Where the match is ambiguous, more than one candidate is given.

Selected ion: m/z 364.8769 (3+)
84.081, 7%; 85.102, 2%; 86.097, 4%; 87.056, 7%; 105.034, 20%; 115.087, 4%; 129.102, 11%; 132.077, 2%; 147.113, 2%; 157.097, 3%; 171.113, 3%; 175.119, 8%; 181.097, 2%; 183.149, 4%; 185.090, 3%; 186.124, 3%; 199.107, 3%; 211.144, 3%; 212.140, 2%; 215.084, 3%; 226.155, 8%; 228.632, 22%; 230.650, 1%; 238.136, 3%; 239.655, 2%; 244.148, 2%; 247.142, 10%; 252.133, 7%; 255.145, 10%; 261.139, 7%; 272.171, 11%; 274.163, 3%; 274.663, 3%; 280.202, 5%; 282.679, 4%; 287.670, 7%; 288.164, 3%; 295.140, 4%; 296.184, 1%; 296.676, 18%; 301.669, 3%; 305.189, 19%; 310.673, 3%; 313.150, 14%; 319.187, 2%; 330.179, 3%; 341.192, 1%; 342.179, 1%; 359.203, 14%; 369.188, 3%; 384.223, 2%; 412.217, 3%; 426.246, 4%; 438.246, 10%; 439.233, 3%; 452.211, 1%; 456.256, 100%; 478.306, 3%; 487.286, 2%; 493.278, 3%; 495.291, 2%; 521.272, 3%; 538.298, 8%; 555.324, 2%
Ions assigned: 456.256 y4 | 228.632 y4^2+ | 313.150 int(PTN) | 359.203 y3 | 272.171 y2 | 255.145 y2-NH3 | 438.246 y4-H2O | 175.119 y1 | 538.298 b5 | 226.155 b2 | 84.081 immonium K-NH3 | 261.139 b5-NH3^2+ | 87.056 immonium N | 295.140 int(PTN-H2O) | 521.272 b5-NH3 | 157.097 int(PS-CO) | 310.673 b6-NH3^2+ | 439.233 y4-NH3 | 185.090 int(PS) | 171.113 int(PT-CO) | 199.107 int(PT) | 412.217 int(PTNV) | 555.324 y5 | 181.097 int(PT-H2O) | 319.187 b6^2+ | 341.192 y3-H2O | 342.179 y3-NH3
Leading candidate: PKPTNVPSPR
Conf.: 0.99
Formula: C48H81N15O14
Precursor error: +0.1 ppm
Explained intensity: 60%
Source protein: LD47970p (anon-WO0172774.58, Q9VTZ7)
Observed mass: 1091.609 Da
Residues the ladder does not order: P1-K2, P3-N5

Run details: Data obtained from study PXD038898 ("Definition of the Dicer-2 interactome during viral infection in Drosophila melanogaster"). Organism(s): Drosophila melanogaster. Whole flies lysed, anti-GFP immunoprecipitation (uMACS), methanol/ammonium acetate precipitation, reduction-alkylation, trypsin digestion; nanoLC C18 reversed-phase, Q Exactive Plus, positive mode DDA, HCD; spectral counting. Conditions of this sample: material: whole adult flies; extract: anti-GFP immunoprecipitate. The enzyme used for digestion was trypsin.